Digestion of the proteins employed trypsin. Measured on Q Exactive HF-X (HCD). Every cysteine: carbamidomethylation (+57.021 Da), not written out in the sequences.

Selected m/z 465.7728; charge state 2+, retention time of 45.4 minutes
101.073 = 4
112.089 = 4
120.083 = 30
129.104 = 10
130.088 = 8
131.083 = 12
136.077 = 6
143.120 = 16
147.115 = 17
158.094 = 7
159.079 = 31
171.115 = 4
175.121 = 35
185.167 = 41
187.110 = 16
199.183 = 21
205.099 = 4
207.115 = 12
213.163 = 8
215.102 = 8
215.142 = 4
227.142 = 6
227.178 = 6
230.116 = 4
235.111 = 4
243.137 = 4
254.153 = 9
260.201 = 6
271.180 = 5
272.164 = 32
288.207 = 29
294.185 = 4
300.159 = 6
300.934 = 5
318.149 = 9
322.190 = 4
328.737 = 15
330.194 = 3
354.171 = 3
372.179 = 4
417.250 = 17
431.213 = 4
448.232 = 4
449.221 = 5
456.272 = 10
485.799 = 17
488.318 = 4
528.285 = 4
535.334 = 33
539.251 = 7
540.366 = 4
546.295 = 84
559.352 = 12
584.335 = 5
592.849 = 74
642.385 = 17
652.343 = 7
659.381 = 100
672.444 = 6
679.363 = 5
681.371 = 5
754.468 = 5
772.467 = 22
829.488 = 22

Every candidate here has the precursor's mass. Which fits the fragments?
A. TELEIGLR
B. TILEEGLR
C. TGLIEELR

Chosen: C (TGLIEELR). b and y ions with a match: 3 for A, 4 for B and 10 for C.

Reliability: near certain, 99%
Labelled peaks:
immonium R-NH3 112.089
a2 131.083
int(GL-CO) 143.120
y1-NH3 158.094
b2 159.079
int(GL) 171.115
y1 175.121
int(LI-CO) 199.183
int(IE-CO) 215.142
int(LI) 227.178
int(IE) 243.137
b3-H2O 254.153
y2-NH3 271.180
b3 272.164
y2 288.207
y5^2+ 330.194
int(IEE-H2O) 354.171
int(IEE) 372.179
y3 417.250
y4-H2O 528.285
y4 546.295
y5 659.381
y6 772.467
y7 829.488